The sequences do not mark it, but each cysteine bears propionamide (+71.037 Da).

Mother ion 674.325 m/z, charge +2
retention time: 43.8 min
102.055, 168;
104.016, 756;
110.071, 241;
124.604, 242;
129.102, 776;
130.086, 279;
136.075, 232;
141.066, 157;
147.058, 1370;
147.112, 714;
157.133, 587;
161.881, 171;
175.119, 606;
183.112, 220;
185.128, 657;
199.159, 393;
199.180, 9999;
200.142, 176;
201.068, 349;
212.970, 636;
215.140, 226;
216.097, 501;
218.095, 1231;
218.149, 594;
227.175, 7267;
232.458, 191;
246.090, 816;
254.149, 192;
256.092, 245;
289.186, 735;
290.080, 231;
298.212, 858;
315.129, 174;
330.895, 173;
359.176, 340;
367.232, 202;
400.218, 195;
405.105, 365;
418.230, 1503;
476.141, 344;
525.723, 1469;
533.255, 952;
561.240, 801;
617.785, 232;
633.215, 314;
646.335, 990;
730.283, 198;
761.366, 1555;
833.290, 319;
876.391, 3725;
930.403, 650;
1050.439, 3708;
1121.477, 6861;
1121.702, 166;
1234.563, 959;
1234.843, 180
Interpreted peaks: y1 (147.112), y2 (218.149), y3 (289.186), y4 (418.230), y5 (533.255), y6 (646.335), y7 (761.366), y8 (876.391), y9 (1050.439), y9^2 (525.723), y10 (1121.477), y10^2 (561.240), y11 (1234.563), y11^2 (617.785), b2 (227.175), b3 (298.212), y1-H2O (129.102), y1-NH3 (130.086), y4-H2O (400.218), a2 (199.180), internal-LA-CO (157.133), internal-LA (185.128), internal-AC-CO (218.095), internal-AC (246.090), internal-CD (290.080), internal-LAC (359.176), internal-CDD (405.105), internal-ACDD (476.141), immonium E (102.055)
Call: ILACDDLDEAAK
Estimated probability: 99%
PTMs: only the fixed ones; Intensity explained: 84%; Cleavages seen: 11 of 11; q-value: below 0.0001; Protein match: Succinate--CoA ligase [ADP-forming] subunit beta, mitochondrial (SUCLA2, Q148D5); Protein positions: 427-438; Taxon: Bos taurus; Precursor neutral mass: 1346.635 Da; Residues whose order the peaks leave open: none

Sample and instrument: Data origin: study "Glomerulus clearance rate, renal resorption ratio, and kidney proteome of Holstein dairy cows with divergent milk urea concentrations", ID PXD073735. The sample derives from Bos taurus. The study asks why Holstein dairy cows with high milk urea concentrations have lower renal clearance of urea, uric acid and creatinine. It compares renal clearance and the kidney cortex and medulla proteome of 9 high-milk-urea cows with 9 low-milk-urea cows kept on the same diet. Experimental condition: strain: German Holstein; material: kidney cortex and medulla; medium: total mixed ration, 15% crude protein. The protease here was trypsin. The mass spectrometer used for acquisition was Q Exactive HF.